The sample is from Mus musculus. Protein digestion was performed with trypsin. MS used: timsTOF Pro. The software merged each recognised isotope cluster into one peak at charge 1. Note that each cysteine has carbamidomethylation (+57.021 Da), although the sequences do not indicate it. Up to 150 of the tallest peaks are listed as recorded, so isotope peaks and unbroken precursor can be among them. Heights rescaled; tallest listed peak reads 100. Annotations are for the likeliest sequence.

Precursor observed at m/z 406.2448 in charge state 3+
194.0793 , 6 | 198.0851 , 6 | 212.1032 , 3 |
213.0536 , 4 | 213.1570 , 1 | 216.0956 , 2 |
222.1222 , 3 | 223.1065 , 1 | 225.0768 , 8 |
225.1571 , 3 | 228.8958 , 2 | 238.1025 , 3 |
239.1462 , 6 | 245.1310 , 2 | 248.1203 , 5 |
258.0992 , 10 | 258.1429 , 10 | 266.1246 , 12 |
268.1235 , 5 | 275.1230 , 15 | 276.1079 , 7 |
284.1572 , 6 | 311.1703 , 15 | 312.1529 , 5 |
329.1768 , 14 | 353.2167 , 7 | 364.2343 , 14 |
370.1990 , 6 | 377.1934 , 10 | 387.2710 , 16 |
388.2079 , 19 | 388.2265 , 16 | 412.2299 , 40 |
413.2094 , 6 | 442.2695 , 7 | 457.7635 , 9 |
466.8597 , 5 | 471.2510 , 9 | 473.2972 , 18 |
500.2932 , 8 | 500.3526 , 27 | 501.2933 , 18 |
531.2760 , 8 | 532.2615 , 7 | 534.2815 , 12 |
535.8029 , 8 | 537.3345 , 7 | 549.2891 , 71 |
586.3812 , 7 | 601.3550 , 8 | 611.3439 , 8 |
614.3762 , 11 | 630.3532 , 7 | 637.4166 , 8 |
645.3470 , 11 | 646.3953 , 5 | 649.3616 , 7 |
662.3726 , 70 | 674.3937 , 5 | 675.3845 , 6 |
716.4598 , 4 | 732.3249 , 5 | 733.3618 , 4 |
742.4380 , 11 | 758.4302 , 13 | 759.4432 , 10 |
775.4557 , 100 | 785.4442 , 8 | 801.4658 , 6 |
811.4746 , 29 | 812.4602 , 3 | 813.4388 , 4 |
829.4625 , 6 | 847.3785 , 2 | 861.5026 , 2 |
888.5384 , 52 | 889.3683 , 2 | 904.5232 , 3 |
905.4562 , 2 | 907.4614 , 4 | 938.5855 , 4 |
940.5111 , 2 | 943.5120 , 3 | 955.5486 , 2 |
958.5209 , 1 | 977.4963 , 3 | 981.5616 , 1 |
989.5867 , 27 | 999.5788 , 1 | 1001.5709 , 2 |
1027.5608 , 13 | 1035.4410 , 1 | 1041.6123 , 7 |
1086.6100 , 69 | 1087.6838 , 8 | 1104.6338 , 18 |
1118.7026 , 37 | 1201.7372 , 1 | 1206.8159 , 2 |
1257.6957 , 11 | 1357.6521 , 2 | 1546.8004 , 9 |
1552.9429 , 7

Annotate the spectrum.
412.23 -> y3; 549.29 -> y4; 662.37 -> y5; 775.46 -> y6; 388.23 -> y6^2; 888.54 -> y7; 989.59 -> y8; 329.18 -> b3; 442.27 -> b4; 535.80 -> b9^2; 258.14 -> y2-17; 531.28 -> y4-18; 532.26 -> y4-17; 645.35 -> y5-17; 758.43 -> y6-17; 1086.61 -> y9-17; 311.17 -> b3-18; 312.15 -> b3-17; 537.33 -> b5-18; 198.09 -> internal NT-18; 216.10 -> internal NT; 266.12 -> internal HQ; 275.12 -> internal HH; 364.23 -> internal LIH; 388.21 -> internal IHH; 501.29 -> internal LIHH

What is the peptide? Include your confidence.
LNTLLIHHQK (high, 99%)